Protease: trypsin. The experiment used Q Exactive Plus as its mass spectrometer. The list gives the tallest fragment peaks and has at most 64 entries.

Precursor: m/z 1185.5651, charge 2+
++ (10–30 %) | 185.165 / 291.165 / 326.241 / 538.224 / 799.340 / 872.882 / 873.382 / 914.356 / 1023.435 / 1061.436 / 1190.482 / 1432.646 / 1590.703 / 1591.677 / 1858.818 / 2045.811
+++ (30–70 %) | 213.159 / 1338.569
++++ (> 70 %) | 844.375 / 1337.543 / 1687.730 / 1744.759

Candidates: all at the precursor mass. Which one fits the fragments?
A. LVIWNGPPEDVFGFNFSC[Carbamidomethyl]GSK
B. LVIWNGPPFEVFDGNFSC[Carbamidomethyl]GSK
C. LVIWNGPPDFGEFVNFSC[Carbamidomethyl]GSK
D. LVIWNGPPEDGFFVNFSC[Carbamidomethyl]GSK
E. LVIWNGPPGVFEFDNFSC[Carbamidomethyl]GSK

Option E. Matched b and y fragment ions: 11 for A, 11 for B, 11 for C, 11 for D and 15 for E.

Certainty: 0.99
Fragment matches: [(291.17, "y3"), (538.22, "y5"), (799.34, "y7"), (914.36, "y8"), (1061.44, "y9"), (1190.48, "y10"), (1337.54, "y11"), (1590.70, "y14"), (1687.73, "y15"), (844.38, "y15^2"), (1744.76, "y16"), (872.88, "y16^2"), (1858.82, "y17"), (213.16, "b2"), (326.24, "b3"), (185.17, "a2"), (873.38, "y16^2 isotope")]